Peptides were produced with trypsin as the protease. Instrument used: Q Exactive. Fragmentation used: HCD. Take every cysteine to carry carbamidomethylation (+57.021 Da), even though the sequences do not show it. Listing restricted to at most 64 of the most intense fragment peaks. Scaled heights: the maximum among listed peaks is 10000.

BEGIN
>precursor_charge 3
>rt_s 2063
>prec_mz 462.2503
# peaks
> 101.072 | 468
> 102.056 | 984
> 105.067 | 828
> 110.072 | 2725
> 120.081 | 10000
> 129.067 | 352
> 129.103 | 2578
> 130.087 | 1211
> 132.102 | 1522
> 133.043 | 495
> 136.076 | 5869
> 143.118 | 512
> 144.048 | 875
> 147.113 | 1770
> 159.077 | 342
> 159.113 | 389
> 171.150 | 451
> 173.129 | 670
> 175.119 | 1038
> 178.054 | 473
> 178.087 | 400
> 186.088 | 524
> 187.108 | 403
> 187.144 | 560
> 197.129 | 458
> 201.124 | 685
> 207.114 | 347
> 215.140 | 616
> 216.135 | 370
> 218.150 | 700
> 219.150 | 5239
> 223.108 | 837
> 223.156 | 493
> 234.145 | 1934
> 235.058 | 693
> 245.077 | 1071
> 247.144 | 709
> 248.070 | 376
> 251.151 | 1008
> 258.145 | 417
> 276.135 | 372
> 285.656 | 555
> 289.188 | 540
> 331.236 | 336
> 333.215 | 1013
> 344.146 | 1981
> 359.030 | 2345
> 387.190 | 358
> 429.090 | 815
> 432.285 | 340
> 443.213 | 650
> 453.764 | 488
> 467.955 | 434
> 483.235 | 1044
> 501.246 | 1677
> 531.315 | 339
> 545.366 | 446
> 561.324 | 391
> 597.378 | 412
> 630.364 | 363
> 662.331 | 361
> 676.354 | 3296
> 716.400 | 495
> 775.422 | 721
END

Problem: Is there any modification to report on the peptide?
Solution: No, nothing to report.

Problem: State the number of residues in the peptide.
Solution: Residue count: 13.

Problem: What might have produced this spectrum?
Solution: HLYSPAGQEIAAK
How sure: 99%

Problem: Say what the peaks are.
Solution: 101.072 [Imm-Q] | 102.056 [Imm-E] | 110.072 [Imm-H] | 129.103 [y1-H2O] | 130.087 [y1-NH3] | 136.076 [Imm-Y] | 147.113 [y1] | 201.124 [y2-NH3] | 218.150 [y2] | 223.156 [a2] | 251.151 [b2] | 289.188 [y3] | 483.235 [b4-H2O] | 501.246 [b4] | 531.315 [y5] | 716.400 [y7]